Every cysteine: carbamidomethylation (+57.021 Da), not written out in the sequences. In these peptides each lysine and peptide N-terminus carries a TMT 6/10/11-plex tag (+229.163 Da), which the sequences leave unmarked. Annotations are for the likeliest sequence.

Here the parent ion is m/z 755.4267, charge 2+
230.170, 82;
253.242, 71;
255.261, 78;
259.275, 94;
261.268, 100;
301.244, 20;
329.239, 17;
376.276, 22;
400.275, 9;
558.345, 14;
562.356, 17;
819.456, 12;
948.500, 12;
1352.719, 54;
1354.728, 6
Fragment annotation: y1 +K (376.276) | y2 +W (562.356) | b1 +V (329.239) | b2 +A (400.275) | b4 +GT (558.345) | b6 +FN (819.456) | b7 +E (948.500) | a1 (301.244) | whole tag (230.170)
Leading candidate: VAGTFNEWK - 99%
Formula: C65[13C]8H110N14[15N]2O18
Cleavages seen: 6 of 8
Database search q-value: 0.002
Protein match: 5'-AMP-activated protein kinase subunit beta-1 (MGAL_10B085667, A0A8B6BQ82)
Position in protein: 283-291
Measured neutral mass: 1508.839 Da
Stretches of unproven order: G3-T4, F5-N6

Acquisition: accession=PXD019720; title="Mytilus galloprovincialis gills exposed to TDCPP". The sample material stems from Mytilus galloprovincialis. Sample conditions: run type: fraction series; material: gills; mixed conditions: control, solvent control (acetone) and TDCPP 10 µg/L at 7 and 28 days; extract: high pH reversed-phase peptide fraction; fraction: fraction 6. The proteins underwent trypsin digestion. Analysis was carried out on LTQ Orbitrap Elite.